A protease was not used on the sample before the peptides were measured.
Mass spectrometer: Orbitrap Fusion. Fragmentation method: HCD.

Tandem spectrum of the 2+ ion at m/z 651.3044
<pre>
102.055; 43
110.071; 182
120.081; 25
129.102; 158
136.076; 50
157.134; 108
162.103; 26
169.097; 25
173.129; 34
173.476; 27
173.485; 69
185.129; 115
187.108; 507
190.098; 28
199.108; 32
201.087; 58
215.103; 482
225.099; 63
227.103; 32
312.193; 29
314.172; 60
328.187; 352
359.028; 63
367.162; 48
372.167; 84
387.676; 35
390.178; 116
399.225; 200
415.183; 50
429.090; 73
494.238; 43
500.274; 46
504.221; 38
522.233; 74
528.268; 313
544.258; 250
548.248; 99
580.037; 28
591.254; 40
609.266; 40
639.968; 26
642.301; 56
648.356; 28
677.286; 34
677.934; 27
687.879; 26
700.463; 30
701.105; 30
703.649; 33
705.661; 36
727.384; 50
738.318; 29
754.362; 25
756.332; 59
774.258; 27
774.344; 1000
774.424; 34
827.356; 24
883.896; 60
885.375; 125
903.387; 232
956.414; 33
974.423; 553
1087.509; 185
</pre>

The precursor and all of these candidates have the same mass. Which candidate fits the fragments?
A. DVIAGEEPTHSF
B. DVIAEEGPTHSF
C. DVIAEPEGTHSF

C, which is DVIAEPEGTHSF.

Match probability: 0.99
Annotated peaks:
774.34  y7
974.42  y9
187.11  a2
215.10  b2
328.19  b3
528.27  b5
544.26  y10 2+
903.39  y8
399.23  b4
1087.51  y10
110.07  imm. H
885.38  y8-H2O
390.18  y3
185.13  internal-IA
157.13  internal-IA-CO
548.25  y5
372.17  y3-H2O
522.23  internal-PEGTH
225.10  internal-HS
314.17  internal-IAE
756.33  y7-H2O
201.09  internal-AE
642.30  precursor-H2O 2+
500.27  a5
102.06  imm. E
609.27  internal-PEGTHS
387.68  y7 2+
677.29  y6
956.41  y9-H2O
227.10  internal-EP
199.11  internal-EP-CO
754.36  b7
120.08  imm. F